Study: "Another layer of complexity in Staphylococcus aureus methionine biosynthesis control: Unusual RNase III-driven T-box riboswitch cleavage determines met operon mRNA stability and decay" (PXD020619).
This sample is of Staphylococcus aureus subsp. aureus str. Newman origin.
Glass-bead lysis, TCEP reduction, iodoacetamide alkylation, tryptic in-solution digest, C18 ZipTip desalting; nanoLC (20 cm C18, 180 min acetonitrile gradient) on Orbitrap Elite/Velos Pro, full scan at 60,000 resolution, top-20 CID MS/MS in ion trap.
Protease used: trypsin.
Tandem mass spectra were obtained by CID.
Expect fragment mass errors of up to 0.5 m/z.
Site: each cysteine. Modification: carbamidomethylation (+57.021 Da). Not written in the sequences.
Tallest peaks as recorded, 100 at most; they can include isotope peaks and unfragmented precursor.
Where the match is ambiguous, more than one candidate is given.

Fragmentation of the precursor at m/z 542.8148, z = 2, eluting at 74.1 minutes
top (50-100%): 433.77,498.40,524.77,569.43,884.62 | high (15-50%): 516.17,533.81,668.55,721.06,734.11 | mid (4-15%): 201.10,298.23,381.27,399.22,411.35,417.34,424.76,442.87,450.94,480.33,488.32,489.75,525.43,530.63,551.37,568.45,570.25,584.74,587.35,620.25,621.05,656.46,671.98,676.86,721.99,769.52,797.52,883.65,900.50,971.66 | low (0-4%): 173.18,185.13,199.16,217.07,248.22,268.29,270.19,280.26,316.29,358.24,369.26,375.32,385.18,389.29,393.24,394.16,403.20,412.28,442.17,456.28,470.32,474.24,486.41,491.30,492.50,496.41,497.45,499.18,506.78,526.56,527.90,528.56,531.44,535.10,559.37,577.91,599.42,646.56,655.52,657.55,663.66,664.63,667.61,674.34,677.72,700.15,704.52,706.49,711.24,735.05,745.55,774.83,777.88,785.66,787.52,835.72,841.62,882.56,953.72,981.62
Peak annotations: 173.18 a2 | 185.13 y1 | 201.10 b2 | 270.19 b3-H2O | 298.23 y2 | 389.29 a4 | 411.35 y3 | 412.28 y3+i | 417.34 b4 | 433.77 y8-H2O(2+) | 442.87 y8(2+) | 480.33 y4-H2O | 498.40 y4 | 516.17 b5 | 533.81 parent-H2O(2+) | 551.37 y5-H2O | 569.43 y5 | 570.25 y5+i | 587.35 b6 | 656.46 b7-H2O | 657.55 b7-H2O+i | 668.55 y6 | 674.34 b7 | 769.52 b8-H2O | 787.52 b8 | 797.52 y7 | 882.56 b9-H2O | 884.62 y8 | 900.50 b9 | 971.66 y9
Candidates:
1) LSSEVASILR(+10) (firm)
Mass error: -1.2 ppm; Share of listed intensity explained: 64%; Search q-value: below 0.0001; Measured neutral mass: 1083.615 Da